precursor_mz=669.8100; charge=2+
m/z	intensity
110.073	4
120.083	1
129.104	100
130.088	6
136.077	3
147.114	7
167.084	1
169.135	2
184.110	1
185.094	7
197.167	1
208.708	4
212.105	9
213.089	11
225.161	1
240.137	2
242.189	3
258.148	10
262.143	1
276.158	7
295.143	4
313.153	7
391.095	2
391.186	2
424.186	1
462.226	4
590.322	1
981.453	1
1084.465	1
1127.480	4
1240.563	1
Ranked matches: unidentified
Observed mass: 1337.605 Da

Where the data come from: Organism of origin: Borreliella burgdorferi. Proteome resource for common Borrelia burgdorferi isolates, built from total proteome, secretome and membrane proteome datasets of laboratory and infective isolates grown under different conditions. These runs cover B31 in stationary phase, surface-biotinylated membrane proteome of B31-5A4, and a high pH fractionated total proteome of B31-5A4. Sample details: strain: B31; time: stationary phase; method: Q Exactive.